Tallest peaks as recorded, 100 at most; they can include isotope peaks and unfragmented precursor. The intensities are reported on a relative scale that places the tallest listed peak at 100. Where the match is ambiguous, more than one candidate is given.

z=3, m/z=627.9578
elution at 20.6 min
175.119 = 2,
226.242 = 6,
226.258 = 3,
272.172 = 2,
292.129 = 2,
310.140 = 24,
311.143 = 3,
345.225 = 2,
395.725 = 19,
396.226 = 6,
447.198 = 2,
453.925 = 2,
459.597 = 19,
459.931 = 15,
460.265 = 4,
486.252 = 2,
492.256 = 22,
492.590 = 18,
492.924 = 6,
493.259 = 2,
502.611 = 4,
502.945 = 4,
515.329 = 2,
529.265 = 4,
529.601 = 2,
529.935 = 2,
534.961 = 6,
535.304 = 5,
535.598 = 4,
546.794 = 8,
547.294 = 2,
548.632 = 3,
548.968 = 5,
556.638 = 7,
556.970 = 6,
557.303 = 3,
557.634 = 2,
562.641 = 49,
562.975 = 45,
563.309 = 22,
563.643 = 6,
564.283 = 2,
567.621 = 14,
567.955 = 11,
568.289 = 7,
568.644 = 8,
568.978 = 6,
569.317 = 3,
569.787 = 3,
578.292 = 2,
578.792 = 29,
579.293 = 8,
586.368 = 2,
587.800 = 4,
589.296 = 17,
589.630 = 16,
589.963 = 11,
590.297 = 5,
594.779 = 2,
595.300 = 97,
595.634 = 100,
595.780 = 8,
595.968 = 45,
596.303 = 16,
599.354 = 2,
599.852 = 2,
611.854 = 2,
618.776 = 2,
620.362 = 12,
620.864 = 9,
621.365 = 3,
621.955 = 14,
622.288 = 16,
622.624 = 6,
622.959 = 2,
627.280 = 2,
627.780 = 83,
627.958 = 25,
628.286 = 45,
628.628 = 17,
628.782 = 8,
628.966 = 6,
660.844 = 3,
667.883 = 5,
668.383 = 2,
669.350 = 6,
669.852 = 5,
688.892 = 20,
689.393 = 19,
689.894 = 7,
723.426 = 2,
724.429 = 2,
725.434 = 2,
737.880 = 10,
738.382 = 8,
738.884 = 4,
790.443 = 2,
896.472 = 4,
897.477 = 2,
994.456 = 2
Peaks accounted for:
175.119	y1
272.172	y2
790.443	y6
395.725	y6²⁺
564.283	y8²⁺
669.350	y10²⁺
737.880	y11²⁺
492.256	y11³⁺
567.621	y13³⁺
620.362	y10-H3PO4²⁺
660.844	y10-NH3²⁺
688.892	y11-H3PO4²⁺
310.140	b3-H3PO4
447.198	b4-H3PO4
994.456	b8-H3PO4
595.300	parent-H3PO4³⁺
621.955	parent-H2O³⁺
627.958	parent³⁺
311.143	b3-H3PO4 isotope
396.226	y6²⁺ isotope
492.590	y11³⁺ isotope
492.924	y11³⁺ 2nd isotope
493.259	y11³⁺ 3rd isotope
567.955	y13³⁺ isotope
568.289	y13³⁺ 2nd isotope
595.634	parent-H3PO4³⁺ isotope
595.968	parent-H3PO4³⁺ 2nd isotope
596.303	parent-H3PO4³⁺ 3rd isotope
620.864	y10-H3PO4²⁺ isotope
621.365	y10-H3PO4²⁺ 2nd isotope
622.288	parent-H2O³⁺ isotope
622.624	parent-H2O³⁺ 2nd isotope
622.959	parent-H2O³⁺ 3rd isotope
628.286	parent³⁺ isotope
669.852	y10²⁺ isotope
689.393	y11-H3PO4²⁺ isotope
689.894	y11-H3PO4²⁺ 2nd isotope
738.382	y11²⁺ isotope
738.884	y11²⁺ 2nd isotope
Plausible peptides:
  T(+79.97)PEHPLRT(+79.97)PQHRPR, probability 99%
Mods: phosphorylation on T1 and phosphorylation on T8 | Formula: C74H122N28O26P2 | Theoretical neutral mass: 1880.8560 Da | Precursor mass error: -2.4 ppm | Bond coverage: 7 of 13 | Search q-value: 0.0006

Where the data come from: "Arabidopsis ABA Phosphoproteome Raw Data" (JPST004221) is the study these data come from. Sample: Arabidopsis thaliana. Conditions of this sample: strain: Col-0; genotype: wild type; material: root; treatment: abscisic acid (ABA); dose: 50 µM; time: 0 min; extract: phosphopeptide enrichment (HAMMOC). Digestion enzyme: trypsin. Instrument and fragmentation method: Q Exactive, HCD.